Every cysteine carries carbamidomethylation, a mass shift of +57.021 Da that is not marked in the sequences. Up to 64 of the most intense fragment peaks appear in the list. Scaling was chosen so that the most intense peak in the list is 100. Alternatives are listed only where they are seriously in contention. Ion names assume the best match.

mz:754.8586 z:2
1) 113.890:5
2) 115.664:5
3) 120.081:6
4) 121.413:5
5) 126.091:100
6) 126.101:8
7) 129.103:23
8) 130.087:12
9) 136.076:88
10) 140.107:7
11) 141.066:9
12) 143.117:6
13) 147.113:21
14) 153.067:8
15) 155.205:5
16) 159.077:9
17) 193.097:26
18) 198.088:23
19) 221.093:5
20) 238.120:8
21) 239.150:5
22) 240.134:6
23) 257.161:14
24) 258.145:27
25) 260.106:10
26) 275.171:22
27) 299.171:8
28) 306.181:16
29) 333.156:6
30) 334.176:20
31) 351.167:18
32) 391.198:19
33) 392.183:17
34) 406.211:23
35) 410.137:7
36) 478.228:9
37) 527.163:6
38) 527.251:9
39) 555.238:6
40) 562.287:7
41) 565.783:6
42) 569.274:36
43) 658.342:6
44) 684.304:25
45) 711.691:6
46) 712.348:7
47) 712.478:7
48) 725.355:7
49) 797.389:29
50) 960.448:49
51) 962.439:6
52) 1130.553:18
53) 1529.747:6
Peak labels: 126.091 imm(K(ac)-NH3), 136.076 imm(Y), 960.448 y7, 569.274 y4, 797.389 y6, 258.145 y2-NH3, 193.097 internal GY-CO, 684.304 y5, 406.211 y3, 198.088 b3-H2O, 129.103 y1-H2O, 275.171 y2, 147.113 y1, 334.176 internal YK(ac), 391.198 internal GYK(ac), 1130.553 y8, 392.183 internal YLD, 306.181 internal YK(ac)-CO, 257.161 y2-H2O, 130.087 y1-NH3, 260.106 internal MQ, 159.077 b2, 478.228 internal SGYK(ac), 141.066 b2-H2O, 562.287 internal K(ac)YLD, 410.137 internal DYM, 143.117 imm(K(ac)), 565.783 y8^2+, 221.093 internal GY
Match: ASGYK(ac)YLDYMQK 99%
Elemental formula: C69H101N15O21S
Monoisotopic mass: 1507.7017 Da
Mass error: +0.6 ppm
Explained intensity: 80%
Bonds covered: 9 of 11
Protein's organism: Mus musculus

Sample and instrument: The material is from Mus musculus. Sample conditions: strain: 3T3-L1; material: differentiating adipocyte cells; extract: acetyl-lysine peptide immunoaffinity enrichment. The proteins had been digested by trypsin. MS/MS acquired on Q Exactive HF.